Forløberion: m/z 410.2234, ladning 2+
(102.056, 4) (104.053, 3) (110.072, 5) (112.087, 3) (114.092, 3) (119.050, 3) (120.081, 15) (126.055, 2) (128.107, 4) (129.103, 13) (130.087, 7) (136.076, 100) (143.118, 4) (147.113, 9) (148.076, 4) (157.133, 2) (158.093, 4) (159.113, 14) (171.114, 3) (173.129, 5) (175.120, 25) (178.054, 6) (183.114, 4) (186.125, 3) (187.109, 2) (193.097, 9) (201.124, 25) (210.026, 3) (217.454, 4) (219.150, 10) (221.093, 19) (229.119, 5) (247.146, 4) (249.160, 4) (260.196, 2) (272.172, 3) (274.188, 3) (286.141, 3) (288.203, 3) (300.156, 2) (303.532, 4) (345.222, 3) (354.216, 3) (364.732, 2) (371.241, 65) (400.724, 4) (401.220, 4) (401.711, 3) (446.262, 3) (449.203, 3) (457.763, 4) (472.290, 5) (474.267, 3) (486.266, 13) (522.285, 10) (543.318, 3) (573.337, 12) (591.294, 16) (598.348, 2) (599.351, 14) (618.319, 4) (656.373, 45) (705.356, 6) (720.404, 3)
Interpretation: YGLDPVR - confident, 99%
Mods: none | Explained intensity: 61% | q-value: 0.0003 | Protein: Methionine--tRNA ligase (metG, A0ABT6TER2) | Position in protein: 329-335 | Stretches of unproven order: none
Peak identities:
mz,ion
175.120,y1
274.188,y2
371.241,y3
486.266,y4
599.351,y5
656.373,y6
221.093,b2
449.203,b4
158.093,y1-NH3
354.216,y3-NH3
193.097,a2
401.220,parent-H2O^2+
401.711,parent-NH3^2+
143.118,internal-GL-CO
171.114,internal-GL
201.124,internal-LD-CO
229.119,internal-LD
286.141,internal-GLD
112.087,imm. R-NH3
136.076,imm. Y

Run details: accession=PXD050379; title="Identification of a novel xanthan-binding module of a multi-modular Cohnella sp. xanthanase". Sample species: Cohnella sp. Experimental condition: strain: 56 VKM B-36720; genome: JAZDQE000000000; material: culture supernatant (secretome); extract: in-gel tryptic digest. Enzymatic digestion was performed using trypsin. Data were collected with HCD fragmentation on Q Exactive HF.